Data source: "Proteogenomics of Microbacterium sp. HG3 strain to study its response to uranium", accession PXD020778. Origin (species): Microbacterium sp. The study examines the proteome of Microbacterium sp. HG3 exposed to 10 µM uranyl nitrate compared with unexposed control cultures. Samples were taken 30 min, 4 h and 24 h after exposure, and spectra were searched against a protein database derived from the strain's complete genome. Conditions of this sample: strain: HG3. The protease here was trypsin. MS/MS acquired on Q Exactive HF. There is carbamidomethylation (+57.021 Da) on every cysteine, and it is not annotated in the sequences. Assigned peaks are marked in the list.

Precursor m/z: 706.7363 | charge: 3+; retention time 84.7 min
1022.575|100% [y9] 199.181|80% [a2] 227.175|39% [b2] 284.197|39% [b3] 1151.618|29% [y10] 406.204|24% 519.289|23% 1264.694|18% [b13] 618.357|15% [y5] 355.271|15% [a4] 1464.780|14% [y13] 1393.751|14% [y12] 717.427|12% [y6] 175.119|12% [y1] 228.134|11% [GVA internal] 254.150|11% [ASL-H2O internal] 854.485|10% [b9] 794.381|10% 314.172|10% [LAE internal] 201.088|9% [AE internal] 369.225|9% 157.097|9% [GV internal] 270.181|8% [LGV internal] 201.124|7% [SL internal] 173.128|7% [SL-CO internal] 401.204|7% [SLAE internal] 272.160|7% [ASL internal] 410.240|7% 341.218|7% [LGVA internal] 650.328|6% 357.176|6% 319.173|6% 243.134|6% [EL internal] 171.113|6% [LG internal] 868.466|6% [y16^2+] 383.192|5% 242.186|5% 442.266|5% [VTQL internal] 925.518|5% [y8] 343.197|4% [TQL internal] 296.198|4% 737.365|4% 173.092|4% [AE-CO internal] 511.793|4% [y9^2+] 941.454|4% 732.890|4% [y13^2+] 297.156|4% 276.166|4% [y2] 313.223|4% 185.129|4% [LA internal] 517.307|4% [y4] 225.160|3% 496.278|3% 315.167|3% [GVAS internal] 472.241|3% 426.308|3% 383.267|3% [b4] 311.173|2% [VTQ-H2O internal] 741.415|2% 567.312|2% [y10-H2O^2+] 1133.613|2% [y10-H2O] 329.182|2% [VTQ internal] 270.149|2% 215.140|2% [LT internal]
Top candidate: LLGVASLAELEPAHVTQLTR
Posterior probability: 99%
Formula: C94H160N26O29; Calculated monoisotopic mass: 2117.1845 Da; Mass error: +1.2 ppm; Intensity explained: 80%